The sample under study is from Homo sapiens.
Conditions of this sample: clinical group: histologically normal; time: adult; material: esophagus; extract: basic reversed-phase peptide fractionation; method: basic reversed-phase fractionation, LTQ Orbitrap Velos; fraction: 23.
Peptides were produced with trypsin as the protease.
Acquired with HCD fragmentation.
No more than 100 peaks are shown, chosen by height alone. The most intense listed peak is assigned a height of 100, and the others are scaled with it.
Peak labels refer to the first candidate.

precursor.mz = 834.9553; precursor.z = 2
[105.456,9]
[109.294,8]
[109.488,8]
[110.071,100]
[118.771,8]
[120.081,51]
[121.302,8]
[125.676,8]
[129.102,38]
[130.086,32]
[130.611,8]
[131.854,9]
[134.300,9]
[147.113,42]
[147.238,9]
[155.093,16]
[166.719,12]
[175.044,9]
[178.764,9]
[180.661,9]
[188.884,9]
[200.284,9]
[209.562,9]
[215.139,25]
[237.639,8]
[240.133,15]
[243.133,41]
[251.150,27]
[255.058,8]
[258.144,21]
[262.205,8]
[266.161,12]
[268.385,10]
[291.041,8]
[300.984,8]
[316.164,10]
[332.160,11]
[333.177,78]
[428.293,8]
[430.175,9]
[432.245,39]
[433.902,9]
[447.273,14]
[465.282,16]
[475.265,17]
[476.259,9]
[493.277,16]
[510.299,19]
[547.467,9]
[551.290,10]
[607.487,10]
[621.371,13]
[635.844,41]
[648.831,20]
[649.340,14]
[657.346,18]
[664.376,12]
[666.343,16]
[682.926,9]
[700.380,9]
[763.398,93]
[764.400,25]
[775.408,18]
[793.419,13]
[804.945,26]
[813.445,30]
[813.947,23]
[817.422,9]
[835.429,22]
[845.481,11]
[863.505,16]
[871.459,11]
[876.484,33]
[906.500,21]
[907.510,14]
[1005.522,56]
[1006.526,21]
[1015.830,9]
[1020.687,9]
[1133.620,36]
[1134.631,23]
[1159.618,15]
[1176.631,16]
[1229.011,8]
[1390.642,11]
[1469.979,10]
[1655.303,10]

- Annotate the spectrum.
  [(147.11, "y1+"), (333.18, "y3+"), (432.25, "y4+"), (666.34, "y6+"), (763.40, "y7+"), (876.48, "y8+"), (1005.52, "y9+"), (1176.63, "y10+"), (657.35, "y11++"), (243.13, "b2+"), (493.28, "b4+"), (664.38, "b5+"), (793.42, "b6+"), (906.50, "b7+"), (129.10, "y1-H2O+"), (130.09, "y1-NH3+"), (258.14, "y2-H2O+"), (648.83, "y11-NH3++"), (475.27, "b4-H2O+"), (775.41, "b6-H2O+"), (215.14, "a2+"), (465.28, "a4+"), (251.15, "int. LH"), (332.16, "int. PSF"), (551.29, "int. LHK(+43.01)E"), (110.07, "imm H"), (120.08, "imm F"), (764.40, "y7+ iso1"), (907.51, "b7+ iso1"), (1006.53, "y9+ iso1")]

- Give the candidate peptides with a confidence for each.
  ELLHK(+43.01)ELPSFVGEK
Certainty: good
Not ruled out: (+43.01)-ELLHKELPSFVGEK [speculative]

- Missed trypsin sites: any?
  None present.

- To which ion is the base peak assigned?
  m/z 110.071 is imm H: the immonium ion of histidine.

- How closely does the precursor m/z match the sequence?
  The calculated m/z equals 834.9514; accordingly, the error equals +4.7 ppm.